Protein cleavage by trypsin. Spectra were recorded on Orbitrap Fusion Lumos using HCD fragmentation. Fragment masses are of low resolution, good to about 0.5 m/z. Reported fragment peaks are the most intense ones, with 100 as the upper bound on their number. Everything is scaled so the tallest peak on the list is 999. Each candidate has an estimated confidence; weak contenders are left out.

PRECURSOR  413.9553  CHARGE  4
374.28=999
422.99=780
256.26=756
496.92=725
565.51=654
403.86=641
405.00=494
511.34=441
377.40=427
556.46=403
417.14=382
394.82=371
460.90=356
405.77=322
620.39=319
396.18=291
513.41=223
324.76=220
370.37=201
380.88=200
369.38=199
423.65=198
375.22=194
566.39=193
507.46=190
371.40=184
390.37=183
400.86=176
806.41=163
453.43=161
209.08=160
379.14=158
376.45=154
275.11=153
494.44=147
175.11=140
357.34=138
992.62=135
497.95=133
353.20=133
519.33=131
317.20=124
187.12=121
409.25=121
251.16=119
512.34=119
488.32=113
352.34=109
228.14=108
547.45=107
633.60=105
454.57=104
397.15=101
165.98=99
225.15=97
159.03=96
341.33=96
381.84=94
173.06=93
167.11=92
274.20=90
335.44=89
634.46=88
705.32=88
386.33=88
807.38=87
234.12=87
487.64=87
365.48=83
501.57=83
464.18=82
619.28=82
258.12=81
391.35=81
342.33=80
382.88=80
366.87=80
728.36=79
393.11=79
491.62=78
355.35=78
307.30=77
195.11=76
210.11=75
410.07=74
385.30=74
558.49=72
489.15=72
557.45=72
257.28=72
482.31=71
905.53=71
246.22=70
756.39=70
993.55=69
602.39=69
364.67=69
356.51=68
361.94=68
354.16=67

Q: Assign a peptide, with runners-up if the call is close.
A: DGTIHHSVTGHHGAAR [99%]

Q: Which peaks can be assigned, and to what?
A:
  173.06 b(2)
  175.11 y(1)
  228.14 y(2)-H2O
  274.20 b(3)
  317.20 y(3)
  374.28 y(4)
  375.22 y(4) M+1
  377.40 y(11)+++
  403.86 y(8)++
  422.99 y(12)+++
  453.43 y(9)++
  460.90 y(13)+++
  496.92 y(10)++
  511.34 y(5)
  512.34 y(5) M+1
  565.51 y(11)++
  705.32 y(7)
  806.41 y(8)
  807.38 y(8) M+1
  905.53 y(9)
  992.62 y(10)
  993.55 y(10) M+1

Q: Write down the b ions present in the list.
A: b2 and b3.

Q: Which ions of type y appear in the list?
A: y1, y3, y4, y5, y7, y8, y9, y10, y11, y12 and y13.

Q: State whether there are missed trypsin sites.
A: There are none.

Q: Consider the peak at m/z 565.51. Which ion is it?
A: What appears at m/z 565.51 is y(11)++, namely the last 11 residues (HSVTGHHGAAR), charge 2+.